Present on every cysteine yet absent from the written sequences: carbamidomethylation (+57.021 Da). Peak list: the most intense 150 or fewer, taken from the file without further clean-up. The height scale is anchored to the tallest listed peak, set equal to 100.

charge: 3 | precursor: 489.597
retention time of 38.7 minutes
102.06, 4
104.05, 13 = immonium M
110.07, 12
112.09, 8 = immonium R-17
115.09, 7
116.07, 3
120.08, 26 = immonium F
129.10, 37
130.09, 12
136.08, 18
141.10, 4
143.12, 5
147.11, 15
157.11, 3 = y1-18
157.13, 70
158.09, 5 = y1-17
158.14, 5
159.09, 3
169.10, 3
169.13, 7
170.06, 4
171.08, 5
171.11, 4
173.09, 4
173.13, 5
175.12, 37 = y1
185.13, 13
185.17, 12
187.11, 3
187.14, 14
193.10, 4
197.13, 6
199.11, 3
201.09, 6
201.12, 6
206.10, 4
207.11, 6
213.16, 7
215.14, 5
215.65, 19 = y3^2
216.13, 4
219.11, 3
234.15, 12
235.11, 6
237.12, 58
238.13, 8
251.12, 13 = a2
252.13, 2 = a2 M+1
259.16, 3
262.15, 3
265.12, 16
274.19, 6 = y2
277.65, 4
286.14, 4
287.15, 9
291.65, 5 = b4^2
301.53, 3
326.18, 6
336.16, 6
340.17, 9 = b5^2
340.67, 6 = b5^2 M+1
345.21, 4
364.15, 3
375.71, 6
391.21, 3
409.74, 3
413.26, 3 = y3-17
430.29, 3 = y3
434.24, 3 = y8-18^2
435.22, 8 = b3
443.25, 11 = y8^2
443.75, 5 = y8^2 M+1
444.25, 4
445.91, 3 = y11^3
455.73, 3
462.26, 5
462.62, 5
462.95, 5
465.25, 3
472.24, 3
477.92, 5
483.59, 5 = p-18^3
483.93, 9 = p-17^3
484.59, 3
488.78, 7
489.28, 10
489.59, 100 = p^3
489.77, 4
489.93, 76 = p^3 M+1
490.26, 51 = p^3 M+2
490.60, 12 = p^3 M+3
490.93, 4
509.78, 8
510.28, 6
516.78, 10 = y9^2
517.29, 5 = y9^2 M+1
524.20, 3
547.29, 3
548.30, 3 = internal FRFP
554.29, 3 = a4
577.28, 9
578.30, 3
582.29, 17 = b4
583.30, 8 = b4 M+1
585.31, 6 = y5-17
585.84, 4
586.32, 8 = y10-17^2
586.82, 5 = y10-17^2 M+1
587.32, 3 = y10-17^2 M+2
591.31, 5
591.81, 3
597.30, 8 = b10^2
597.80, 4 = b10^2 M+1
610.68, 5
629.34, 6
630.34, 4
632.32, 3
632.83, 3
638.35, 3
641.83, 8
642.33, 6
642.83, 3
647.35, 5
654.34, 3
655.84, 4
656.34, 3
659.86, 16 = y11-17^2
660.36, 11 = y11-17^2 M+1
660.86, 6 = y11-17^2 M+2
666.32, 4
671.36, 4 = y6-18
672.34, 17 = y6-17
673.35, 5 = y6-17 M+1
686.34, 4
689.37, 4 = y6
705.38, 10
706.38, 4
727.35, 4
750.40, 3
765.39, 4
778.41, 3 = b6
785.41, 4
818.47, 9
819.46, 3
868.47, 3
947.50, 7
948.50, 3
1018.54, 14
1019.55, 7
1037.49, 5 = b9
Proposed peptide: MFRFPVSGDRVR
Certainty: 0.99
Molecular formula: C65H103N21O16S; Share of listed intensity explained: 45%; Bond coverage: 8 of 11; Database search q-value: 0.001; Taxon: Streptomyces peucetius; Neutral mass: 1465.769 Da; Order not fixed by the main ion series: F2-R3, S7-D9

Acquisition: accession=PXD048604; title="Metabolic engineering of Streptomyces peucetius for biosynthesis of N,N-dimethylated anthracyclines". In terms of species, the sample is from Streptomyces peucetius subsp. caesius. The industrial Streptomyces peucetius strain G001 was engineered with aclarubicin and rhodomycin pathway genes and a dnrS deletion to produce N,N-dimethylated anthracyclines. Label-free quantitative proteomics of the engineered strain MAG304, grown in E1 medium and harvested after 2, 3 or 4 days, was used to check whether the P450 DoxA is abundant enough. Cleavage enzyme: trypsin. Fragmentation by HCD; spectra measured on Q Exactive HF.